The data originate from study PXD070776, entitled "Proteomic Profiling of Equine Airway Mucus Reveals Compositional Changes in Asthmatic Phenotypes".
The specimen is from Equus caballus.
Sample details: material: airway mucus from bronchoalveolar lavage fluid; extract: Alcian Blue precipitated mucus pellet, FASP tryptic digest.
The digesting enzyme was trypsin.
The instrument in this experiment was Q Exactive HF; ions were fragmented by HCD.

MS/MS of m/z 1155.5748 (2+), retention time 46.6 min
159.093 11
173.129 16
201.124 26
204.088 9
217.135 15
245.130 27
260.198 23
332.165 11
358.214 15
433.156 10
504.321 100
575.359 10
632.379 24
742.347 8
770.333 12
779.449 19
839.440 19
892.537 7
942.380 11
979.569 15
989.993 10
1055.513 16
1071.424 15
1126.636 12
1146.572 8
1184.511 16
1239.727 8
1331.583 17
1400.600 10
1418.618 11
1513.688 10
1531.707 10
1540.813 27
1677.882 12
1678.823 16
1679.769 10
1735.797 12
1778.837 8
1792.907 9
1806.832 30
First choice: TVMWDHGDELFSLFGAPFLK
Chance of being right: 0.99
Chemical formula: C110H156N24O29S; Mass error: +6.9 ppm; Bonds covered: 15 of 19; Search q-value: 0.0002; Protein match: Carboxylic ester hydrolase (LOC100050685, A0A9L0SFT5); Position in protein: 449-468; Observed mass: 2309.135 Da; Order not fixed by the main ion series: T1-V2, G7-D8, P17-F18, L19-K20
Marked peaks:
159.093 11 W immonium
173.129 16 a(2)
201.124 26 b(2)
204.088 9 ?
217.135 15 int PF-28
245.130 27 int PF
260.198 23 y(2)
332.165 11 b(3)
358.214 15 int PFL
433.156 10 int MWD
504.321 100 y(4)
575.359 10 y(5)
632.379 24 y(6)
742.347 8 ?
770.333 12 b(6)
779.449 19 y(7)
839.440 19 y(15)^2+
892.537 7 y(8)
942.380 11 b(8)
979.569 15 y(9)
989.993 10 y(17)^2+
1055.513 16 y(18)^2+
1071.424 15 b(9)
1126.636 12 y(10)
1146.572 8 precursor-18^2+
1184.511 16 b(10)
1239.727 8 y(11)
1331.583 17 b(11)
1400.600 10 b(12)-18
1418.618 11 b(12)
1513.688 10 b(13)-18
1531.707 10 b(13)
1540.813 27 y(14)
1677.882 12 y(15)
1678.823 16 ?
1679.769 10 ?
1735.797 12 b(15)
1778.837 8 a(16)
1792.907 9 y(16)
1806.832 30 b(16)